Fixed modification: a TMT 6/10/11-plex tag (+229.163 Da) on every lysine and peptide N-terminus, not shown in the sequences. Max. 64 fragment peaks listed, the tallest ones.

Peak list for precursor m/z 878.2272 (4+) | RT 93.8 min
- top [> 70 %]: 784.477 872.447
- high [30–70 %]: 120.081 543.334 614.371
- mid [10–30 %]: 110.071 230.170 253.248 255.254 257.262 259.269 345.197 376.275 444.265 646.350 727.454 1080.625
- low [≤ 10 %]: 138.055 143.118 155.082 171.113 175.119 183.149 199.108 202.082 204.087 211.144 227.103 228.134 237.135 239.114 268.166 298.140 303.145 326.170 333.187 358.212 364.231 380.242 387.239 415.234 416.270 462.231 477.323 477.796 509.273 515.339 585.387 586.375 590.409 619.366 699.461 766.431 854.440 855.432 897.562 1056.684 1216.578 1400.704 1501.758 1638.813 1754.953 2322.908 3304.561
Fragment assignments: y(1) (175.119), y(3) (333.187), y(4) (462.231), y(6) (646.350), y(8) (872.447), y(11) (1216.578), y(13) (1400.704), y(14) (1501.758), y(15) (1638.813), b(1) (345.197), b(2) (444.265), b(3) (543.334), b(4) (614.371), b(5) (727.454), b(6) (784.477), b(7) (897.562), y(8)-H2O (854.440), b(10)-H2O (1080.625), a(2) (416.270), a(3) (515.339), a(4) (586.375), a(5) (699.461), internal-VA-CO (143.118), internal-GP (155.082), internal-VA (171.113), internal-PL-CO (183.149), internal-PE-CO (199.108), internal-GGS (202.082), internal-PL (211.144), internal-PE (227.103), internal-GIG (228.134), internal-VH (237.135), internal-HT (239.114), internal-LGP (268.166), internal-PEA (298.140), internal-PLF (358.212), internal-FLGP (415.234), Imm-H (110.071), Imm-F (120.081), whole tag (230.170)
Sequence: DVVAIGIGGSFLGPLFVHTALQTDPEAIESAR (0.99)
PTMs: only the fixed ones | Molecular formula: C156[13C]4H254N39[15N]O48 | Calculated monoisotopic mass: 3508.8769 Da | Precursor error: +0.8 ppm | Cleavages seen: 16 of 31 | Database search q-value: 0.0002 | Source protein: Glucose-6-phosphate isomerase (KIW84_011990, A0A9D5BGD5) | Protein positions: 148-179

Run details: Organism(s): Lathyrus oleraceus subsp. oleraceus. Sample conditions: material: seed protein isolate. The protease used was trypsin. The instrument used was Q Exactive.